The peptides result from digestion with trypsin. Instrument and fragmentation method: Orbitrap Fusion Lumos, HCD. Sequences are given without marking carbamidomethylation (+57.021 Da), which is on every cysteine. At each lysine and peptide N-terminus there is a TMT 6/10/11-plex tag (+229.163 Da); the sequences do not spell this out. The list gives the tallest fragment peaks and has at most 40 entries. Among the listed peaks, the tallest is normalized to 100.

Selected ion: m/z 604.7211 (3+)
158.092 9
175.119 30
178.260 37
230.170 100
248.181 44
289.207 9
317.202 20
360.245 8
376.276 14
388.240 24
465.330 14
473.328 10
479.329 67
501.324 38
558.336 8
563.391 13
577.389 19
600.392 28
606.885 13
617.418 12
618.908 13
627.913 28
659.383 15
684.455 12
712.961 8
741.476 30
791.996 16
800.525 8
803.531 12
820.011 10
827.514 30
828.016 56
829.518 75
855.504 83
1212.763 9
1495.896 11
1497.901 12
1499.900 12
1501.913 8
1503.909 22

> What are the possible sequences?
SALVKPVTINVGR (99%)

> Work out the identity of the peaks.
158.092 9 y(1)-NH3
175.119 30 y(1)
178.260 37 ?
230.170 100 tag ion
248.181 44 ?
289.207 9 a(1)
317.202 20 b(1)
360.245 8 a(2)
376.276 14 ?
388.240 24 b(2)
465.330 14 ?
473.328 10 a(3)
479.329 67 b(5) 2+
501.324 38 b(3)
558.336 8 y(5)
563.391 13 ?
577.389 19 b(7) 2+
600.392 28 b(4)
606.885 13 y(9) 2+
617.418 12 ?
618.908 13 b(8)-H2O 2+
627.913 28 b(8) 2+
659.383 15 y(6)
684.455 12 b(9) 2+
712.961 8 y(11) 2+
741.476 30 b(10) 2+
791.996 16 ?
800.525 8 ?
803.531 12 ?
820.011 10 ?
827.514 30 ?
828.016 56 ?
829.518 75 ?
855.504 83 y(8)
1212.763 9 y(9)
1495.896 11 ?
1497.901 12 ?
1499.900 12 ?
1501.913 8 ?
1503.909 22 ?

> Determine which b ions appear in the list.
b1, b2, b3, b4, b5, b7, b8, b9 and b10.

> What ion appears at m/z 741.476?
m/z 741.476 = b(10) 2+; the first 10 residues (SALVKPVTIN), charge 2+.